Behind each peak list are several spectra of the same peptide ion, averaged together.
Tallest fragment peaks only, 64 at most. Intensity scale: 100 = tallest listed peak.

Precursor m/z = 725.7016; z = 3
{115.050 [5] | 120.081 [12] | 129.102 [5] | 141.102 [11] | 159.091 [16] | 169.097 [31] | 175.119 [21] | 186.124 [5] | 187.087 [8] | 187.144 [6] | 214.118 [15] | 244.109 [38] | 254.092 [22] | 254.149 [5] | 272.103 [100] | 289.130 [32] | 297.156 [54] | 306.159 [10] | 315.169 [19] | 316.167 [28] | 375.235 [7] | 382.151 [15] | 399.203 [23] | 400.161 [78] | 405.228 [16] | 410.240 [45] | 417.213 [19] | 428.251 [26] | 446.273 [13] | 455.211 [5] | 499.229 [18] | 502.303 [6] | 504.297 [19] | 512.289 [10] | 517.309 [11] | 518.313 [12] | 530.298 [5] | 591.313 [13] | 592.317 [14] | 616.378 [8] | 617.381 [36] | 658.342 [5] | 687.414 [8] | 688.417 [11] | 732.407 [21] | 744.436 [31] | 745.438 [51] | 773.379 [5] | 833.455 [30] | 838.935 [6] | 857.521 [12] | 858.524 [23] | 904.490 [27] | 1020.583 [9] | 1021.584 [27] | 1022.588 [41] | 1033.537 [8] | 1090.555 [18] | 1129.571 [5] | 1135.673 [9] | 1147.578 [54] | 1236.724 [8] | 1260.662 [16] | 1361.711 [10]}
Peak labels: 175.119 y1 | 306.159 y2 | 405.228 y3 | 504.297 y4 | 617.381 y5 | 732.407 y6 | 833.455 y7 | 904.490 y8 | 1033.537 y9 | 1090.555 y10 | 1147.578 y11 | 1260.662 y12 | 1361.711 y13 | 838.935 y16(2+) | 272.103 b2 | 400.161 b3 | 499.229 b4 | 289.130 y2-NH3 | 1129.571 y11-H2O | 254.092 b2-H2O | 382.151 b3-H2O | 244.109 a2 | 115.050 internal-GG | 141.102 internal-PA-CO | 169.097 internal-PA | 316.167 internal-PAF | 417.213 internal-PAFT | 530.298 internal-PAFTL | 120.081 Imm-F | 159.091 Imm-W
Possible identities:
1. (fo)-GWQVPAFTLGGEATDIVVMR (0.99)
PTMs: formylation on the N-terminus
Theoretical neutral mass: 2174.0830 Da
Matched intensity: 57%
Cleavages seen: 16 of 19
Order not shown by the fragments: G1-W2, P5-F7

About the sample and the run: The sample was sourced from Escherichia coli. Ions fragmented via HCD.